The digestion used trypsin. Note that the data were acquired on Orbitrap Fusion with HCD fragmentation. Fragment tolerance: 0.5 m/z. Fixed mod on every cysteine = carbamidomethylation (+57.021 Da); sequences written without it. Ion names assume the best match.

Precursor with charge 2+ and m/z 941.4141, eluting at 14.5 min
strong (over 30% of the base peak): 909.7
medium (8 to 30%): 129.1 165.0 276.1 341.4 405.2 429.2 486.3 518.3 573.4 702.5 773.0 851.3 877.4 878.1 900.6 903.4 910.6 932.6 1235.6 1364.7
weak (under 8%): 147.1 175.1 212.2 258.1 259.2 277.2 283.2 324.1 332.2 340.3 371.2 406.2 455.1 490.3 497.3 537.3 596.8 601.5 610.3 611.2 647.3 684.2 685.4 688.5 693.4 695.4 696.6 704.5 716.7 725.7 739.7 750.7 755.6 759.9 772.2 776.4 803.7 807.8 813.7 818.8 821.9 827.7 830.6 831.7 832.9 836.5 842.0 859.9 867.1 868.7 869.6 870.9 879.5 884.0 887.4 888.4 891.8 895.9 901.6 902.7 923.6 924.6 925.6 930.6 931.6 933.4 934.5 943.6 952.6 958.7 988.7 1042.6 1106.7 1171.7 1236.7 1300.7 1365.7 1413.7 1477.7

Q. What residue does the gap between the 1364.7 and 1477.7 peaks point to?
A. It works out to 113.0, which fits leucine or isoleucine (L/I) (residue mass 113.1).

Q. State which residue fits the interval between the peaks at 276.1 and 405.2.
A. Here the gap is 129.1, a match for glutamate (E) with its residue mass of 129.0.

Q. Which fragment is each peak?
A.
129.1 y1-H2O
147.1 y1
276.1 b2
332.2 y3
405.2 b3
406.2 b3 isotope
429.2 y4
486.3 y5
490.3 a4
518.3 b4
573.4 y6
647.3 b5
685.4 y7-NH3
702.5 y7
776.4 b6
932.6 precursor-H2O 2+
1106.7 y10
1235.6 y11
1236.7 y11 isotope
1364.7 y12
1365.7 y12 isotope
1477.7 y13

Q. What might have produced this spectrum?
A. M(ox)QEIEEM(ox)EKESGPGQK
Match confidence: confident, 99%

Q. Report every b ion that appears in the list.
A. b2, b3, b4, b5 and b6.